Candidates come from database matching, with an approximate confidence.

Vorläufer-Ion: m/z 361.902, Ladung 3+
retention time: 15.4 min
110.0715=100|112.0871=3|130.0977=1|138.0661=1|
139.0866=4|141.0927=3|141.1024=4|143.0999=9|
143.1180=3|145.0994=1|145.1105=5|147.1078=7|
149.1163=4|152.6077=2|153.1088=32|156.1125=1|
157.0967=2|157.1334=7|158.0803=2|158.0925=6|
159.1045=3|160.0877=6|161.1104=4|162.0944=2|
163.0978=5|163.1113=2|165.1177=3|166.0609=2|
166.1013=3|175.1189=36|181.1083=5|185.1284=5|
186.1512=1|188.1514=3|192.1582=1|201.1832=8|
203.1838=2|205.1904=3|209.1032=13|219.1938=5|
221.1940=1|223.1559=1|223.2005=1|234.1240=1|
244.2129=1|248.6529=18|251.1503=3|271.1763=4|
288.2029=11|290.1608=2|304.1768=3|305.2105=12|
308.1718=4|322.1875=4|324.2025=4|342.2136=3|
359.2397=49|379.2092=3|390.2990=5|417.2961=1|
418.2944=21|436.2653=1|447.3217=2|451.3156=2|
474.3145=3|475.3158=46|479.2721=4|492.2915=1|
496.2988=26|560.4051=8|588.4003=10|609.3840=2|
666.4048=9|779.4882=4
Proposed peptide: [+304.2054]-LGLHALR
Chance of being right: 0.99
Modified residues: an iTRAQ 8-plex tag on the N-terminus
Formula: C42[13C]7H86N15[15N]O11
Intensity explained: 72%
Bond coverage: 6 of 6
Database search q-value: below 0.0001
From protein: ADP-ribosylation factor (A0A3Q1GR34)
Protein's organism: Acanthochromis polyacanthus
Precursor neutral mass: 1082.684 Da
Residues whose order the peaks leave open: none
Interpreted peaks:
110.0715	H immonium
359.2397	y3
475.3158	b2
175.1189	y1
496.2988	y4
418.2944	b1
248.6529	y4^2+
209.1032	int HA
305.2105	intact tag
288.2029	y2
588.4003	b3
666.4048	y6
560.4051	a3
157.1334	int AL-28
158.0925	y1-17
181.1083	int HA-28
390.2990	a1
185.1284	int AL
271.1763	y2-17
479.2721	y4-17
308.1718	int GLH
322.1875	int LHA
342.2136	y3-17
112.0871	R-17 immonium
379.2092	int GLHA
251.1503	int LH
609.3840	y5
447.3217	a2
223.1559	int LH-28

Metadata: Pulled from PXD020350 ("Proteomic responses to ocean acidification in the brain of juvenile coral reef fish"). The specimen is from Acanthochromis polyacanthus. The sample was digested using trypsin. The instrument was Q Exactive HF.